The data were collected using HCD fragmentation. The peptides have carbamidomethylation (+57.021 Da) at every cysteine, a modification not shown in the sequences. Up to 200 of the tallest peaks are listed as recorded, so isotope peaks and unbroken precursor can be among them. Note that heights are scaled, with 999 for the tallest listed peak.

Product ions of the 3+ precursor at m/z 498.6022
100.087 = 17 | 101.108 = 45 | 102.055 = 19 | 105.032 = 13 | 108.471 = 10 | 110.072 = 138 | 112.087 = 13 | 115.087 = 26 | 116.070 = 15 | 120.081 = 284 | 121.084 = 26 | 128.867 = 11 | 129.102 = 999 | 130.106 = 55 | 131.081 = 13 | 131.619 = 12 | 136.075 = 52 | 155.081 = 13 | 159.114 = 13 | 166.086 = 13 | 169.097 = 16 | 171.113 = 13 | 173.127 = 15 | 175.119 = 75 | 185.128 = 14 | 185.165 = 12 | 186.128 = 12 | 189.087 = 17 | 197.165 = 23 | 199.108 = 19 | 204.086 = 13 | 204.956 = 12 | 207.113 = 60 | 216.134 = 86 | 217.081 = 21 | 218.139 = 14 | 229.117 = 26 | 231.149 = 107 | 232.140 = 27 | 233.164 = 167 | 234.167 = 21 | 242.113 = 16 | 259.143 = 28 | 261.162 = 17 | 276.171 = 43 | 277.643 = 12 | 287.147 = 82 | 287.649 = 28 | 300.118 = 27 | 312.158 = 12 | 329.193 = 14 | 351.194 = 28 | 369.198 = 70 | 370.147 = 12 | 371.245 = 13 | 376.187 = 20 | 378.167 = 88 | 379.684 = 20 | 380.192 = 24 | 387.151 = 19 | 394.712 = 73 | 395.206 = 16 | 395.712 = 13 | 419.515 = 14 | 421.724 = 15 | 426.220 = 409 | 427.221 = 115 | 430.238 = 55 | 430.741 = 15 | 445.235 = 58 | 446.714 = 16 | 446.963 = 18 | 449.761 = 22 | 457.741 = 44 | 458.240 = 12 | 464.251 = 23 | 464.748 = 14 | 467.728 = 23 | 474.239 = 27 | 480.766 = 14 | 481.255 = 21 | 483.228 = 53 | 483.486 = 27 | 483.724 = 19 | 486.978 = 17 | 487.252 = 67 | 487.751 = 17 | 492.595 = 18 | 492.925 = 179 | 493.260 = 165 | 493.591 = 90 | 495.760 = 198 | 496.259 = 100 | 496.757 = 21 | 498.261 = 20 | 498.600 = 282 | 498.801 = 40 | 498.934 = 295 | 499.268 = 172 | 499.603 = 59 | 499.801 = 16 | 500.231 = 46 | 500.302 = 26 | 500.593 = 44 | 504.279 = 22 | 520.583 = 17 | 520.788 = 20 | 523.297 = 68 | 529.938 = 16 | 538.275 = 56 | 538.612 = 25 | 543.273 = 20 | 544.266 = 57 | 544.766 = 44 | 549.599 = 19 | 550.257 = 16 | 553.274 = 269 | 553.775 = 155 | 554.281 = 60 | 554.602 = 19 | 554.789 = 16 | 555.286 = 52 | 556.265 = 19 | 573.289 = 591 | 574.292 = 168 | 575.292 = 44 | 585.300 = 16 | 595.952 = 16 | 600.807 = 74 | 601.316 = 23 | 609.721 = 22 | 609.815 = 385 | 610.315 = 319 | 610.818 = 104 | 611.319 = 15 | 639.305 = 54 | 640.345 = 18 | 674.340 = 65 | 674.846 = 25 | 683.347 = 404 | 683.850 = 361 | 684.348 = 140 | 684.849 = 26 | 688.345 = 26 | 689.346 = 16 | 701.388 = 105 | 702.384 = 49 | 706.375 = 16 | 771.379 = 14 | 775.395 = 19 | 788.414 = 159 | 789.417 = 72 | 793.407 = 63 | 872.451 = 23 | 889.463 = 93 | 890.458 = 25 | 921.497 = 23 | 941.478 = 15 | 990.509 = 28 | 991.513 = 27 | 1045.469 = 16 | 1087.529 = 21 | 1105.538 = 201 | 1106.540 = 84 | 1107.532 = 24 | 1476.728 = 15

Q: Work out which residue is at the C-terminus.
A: The residue is arginine (R).

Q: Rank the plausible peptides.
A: KFIDTTSKFGHGR
Confidence in the match: 99%

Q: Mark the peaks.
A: 175.119 is y1 +R, 232.140 is y2 +G, 369.198 is y3 +H, 426.220 is y4 +G, 573.289 is y5 +F, 287.147 is y5++, 701.388 is y6 +K, 351.194 is y6++, 788.414 is y7 +S, 394.712 is y7++, 889.463 is y8 +T, 445.235 is y8++, 990.509 is y9 +T, 495.760 is y9++, 1105.538 is y10 +D, 553.274 is y10++, 609.815 is y11++ +I, 683.347 is y12++ +F, 276.171 is b2 +KF, 504.279 is b4 +ID, 706.375 is b6 +TT, 793.407 is b7 +S, 921.497 is b8 +K, 556.265 is y5-NH3, 1087.529 is y10-H2O, 544.266 is y10-H2O++, 600.807 is y11-H2O++, 674.340 is y12-H2O++, 259.143 is b2-NH3, 371.245 is b3-H2O, 186.128 is b3-H2O++, 487.252 is b4-NH3, 775.395 is b7-H2O, 101.108 is a1, 492.595 is prec-H2O+++, 492.925 is prec-NH3+++, 498.600 is prec+++, 189.087 is internal TS, 216.134 is internal SK, 217.081 is internal DT, 229.117 is internal ID, 233.164 is internal FI-CO, 261.162 is internal FI, 376.187 is internal FID, 464.251 is internal TSKF, 110.072 is H immonium, 112.087 is R-NH3 immonium, 120.081 is F immonium, 121.084 is F immonium iso1, 234.167 is internal FI-CO iso1, 287.649 is y5++ iso1, 427.221 is y4 iso1, 493.260 is prec-NH3+++ iso1, 493.591 is prec-NH3+++ iso2, 496.259 is y9++ iso1, 496.757 is y9++ iso2, 498.934 is prec+++ iso1, 499.268 is prec+++ iso2, 499.603 is prec+++ iso3, 544.766 is y10-H2O++ iso1, 553.775 is y10++ iso1, 554.281 is y10++ iso2, 574.292 is y5 iso1, 575.292 is y5 iso2, 610.315 is y11++ iso1, 610.818 is y11++ iso2, 611.319 is y11++ iso3, 674.846 is y12-H2O++ iso1, 683.850 is y12++ iso1, 684.348 is y12++ iso2, 684.849 is y12++ iso3, 789.417 is y7 iso1, 991.513 is y9 iso1, 1106.540 is y10 iso1

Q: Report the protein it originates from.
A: Large ribosomal subunit protein uL3 (RPL3, P39023), residues 366 to 378; number of other genes with the same peptide: 1.

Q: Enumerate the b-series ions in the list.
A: b2, b4, b6, b7 and b8.

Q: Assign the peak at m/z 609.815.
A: The peak at m/z 609.815 belongs to y11++, i.e. the last 11 residues (IDTTSKFGHGR), charge 2+.